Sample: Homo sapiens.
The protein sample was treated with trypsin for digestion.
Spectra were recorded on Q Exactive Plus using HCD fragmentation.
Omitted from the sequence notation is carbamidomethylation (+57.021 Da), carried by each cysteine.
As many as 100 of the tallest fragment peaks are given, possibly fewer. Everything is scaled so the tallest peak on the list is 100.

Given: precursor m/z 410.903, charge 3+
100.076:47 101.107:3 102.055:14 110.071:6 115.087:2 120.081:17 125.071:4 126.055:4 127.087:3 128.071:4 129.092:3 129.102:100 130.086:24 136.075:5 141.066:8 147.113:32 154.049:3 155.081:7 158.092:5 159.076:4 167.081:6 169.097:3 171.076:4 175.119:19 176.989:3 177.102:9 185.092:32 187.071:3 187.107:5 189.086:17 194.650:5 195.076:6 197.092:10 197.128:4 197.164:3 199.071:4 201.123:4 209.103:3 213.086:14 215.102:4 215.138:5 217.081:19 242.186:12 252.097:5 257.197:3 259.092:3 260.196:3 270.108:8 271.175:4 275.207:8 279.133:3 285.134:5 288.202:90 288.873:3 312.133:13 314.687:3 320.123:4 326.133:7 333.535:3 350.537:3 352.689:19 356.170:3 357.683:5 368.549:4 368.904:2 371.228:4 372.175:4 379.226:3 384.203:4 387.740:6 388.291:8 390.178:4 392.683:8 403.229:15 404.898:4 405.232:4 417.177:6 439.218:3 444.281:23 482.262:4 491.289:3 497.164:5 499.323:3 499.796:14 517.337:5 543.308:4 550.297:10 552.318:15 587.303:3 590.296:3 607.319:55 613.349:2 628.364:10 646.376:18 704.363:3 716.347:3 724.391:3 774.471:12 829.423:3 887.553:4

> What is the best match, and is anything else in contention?
(+27.99)-VSELKEELKK
Certainty: strong, 85%
Not ruled out: none of these - very weak, 15%

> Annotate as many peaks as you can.
- a1, 100.08
- immonium K, 101.11
- immonium E, 102.06
- b1, 128.07
- y1-H2O, 129.10
- y1-NH3, 130.09
- y1, 147.11
- a2, 187.11
- y3++, 194.65
- b2-H2O, 197.09
- b2, 215.10
- y2-H2O, 257.20
- y2, 275.21
- y5-H2O++, 314.69
- b3-H2O, 326.13
- b6++, 357.68
- y9+++, 368.55
- internal-ELK, 371.23
- internal-EEL, 372.18
- y6-NH3++, 379.23
- y6++, 387.74
- y3, 388.29
- precursor-H2O+++, 404.90
- precursor-H2O+++ isotope, 405.23
- b4-H2O, 439.22
- y7++, 444.28
- y4-H2O, 499.32
- y8-H2O++, 499.80
- y4, 517.34
- y9-H2O++, 543.31
- y9++, 552.32
- y5-H2O, 628.36
- y5, 646.38
- y6, 774.47
- y7, 887.55